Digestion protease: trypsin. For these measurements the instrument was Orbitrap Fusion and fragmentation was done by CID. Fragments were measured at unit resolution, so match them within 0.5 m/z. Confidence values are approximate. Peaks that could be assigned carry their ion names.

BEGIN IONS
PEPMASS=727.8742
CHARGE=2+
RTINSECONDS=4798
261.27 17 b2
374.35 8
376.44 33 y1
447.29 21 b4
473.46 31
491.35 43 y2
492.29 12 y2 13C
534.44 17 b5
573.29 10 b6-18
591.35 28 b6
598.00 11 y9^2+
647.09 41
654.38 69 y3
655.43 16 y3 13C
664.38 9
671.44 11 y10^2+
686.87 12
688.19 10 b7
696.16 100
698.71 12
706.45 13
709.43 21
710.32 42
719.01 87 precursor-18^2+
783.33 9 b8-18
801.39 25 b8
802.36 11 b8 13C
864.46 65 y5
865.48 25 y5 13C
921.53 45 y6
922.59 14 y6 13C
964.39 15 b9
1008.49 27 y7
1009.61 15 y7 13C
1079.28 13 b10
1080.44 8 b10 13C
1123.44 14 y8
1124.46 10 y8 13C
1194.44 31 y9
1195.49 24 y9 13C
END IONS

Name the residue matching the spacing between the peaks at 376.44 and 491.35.
gap=114.91; residue=aspartate (D); residue mass=115.03

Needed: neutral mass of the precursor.
The m/z less the proton mass (1.00728), all multiplied by 2, is 1453.734 Da.

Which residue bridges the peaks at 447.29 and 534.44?
The peaks are 87.15 apart, matching serine (S) with residue mass 87.03.

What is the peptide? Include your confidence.
IM[Oxidation]ADSGPIYDK[TMT6plex]
How sure: near certain, 99%
Not ruled out: -